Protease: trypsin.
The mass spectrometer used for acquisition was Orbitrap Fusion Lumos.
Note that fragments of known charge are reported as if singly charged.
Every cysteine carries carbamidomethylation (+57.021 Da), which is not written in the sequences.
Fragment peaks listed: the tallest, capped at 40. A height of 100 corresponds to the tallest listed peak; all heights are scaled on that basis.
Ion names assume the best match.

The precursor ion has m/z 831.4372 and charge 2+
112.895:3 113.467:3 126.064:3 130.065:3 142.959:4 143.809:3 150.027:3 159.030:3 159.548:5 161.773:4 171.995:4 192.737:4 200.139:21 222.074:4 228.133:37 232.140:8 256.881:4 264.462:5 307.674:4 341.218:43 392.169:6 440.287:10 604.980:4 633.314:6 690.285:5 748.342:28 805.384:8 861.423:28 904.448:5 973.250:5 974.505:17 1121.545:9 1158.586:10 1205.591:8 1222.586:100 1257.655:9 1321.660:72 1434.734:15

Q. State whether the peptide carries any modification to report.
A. Yes, the peptide carries oxidation on M6.

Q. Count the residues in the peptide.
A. Its length is 14 residues.

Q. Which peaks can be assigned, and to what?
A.
- a2, 200.139
- b2, 228.133
- y2, 232.140
- b3, 341.218
- y3, 392.169
- b4, 440.287
- y5, 633.314
- y6, 748.342
- y7, 861.423
- y8, 974.505
- y9, 1121.545
- y10-64, 1158.586
- y10, 1222.586
- y11-64, 1257.655
- y11, 1321.660
- y12, 1434.734

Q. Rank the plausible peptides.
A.
* NLLVTM[+15.9949]LIDQLCGR: 99%

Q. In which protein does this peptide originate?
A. Acetyl-CoA carboxylase 1 (Acaca, Q5SWU9), residues 1037 to 1050.

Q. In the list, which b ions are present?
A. b2, b3 and b4.

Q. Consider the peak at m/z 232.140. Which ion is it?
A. m/z 232.140 represents y2, namely the last 2 residues (GR), charge 1+.